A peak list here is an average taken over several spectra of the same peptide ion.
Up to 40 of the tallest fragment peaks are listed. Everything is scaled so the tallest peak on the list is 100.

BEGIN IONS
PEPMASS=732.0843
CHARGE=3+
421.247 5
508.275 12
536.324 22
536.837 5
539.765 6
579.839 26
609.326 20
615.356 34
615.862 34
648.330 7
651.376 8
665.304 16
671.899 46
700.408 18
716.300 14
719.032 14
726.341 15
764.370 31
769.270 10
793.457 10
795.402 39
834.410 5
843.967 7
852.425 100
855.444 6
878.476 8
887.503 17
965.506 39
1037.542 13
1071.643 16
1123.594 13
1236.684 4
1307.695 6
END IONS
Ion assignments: 852.425 = y7, 671.899 = b13(2+), 965.506 = y8, 795.402 = y6, 615.862 = b12(2+) iso1, 615.356 = b12(2+), 579.839 = b11(2+), 536.324 = b10(2+), 609.326 = y5, 700.408 = b14(2+), 1071.643 = b10, 508.275 = y4, 793.457 = b15(2+), 878.476 = b17-H2O(2+), 843.967 = b16(2+), 1307.695 = y12, 421.247 = y3, 834.410 = y7-H2O
Suggested sequence: KKPVSTFVALSALGWTSFVR
ID confidence: 0.99
Alternatives: none found
Modifications: none
Molecular formula: C104H164N26O26
Monoisotopic mass: 2193.2310 Da
Intensity explained: 71%
Cleavages seen: 9 of 19

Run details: The sample under study is from Zea mays. Spectra were acquired by CID fragmentation.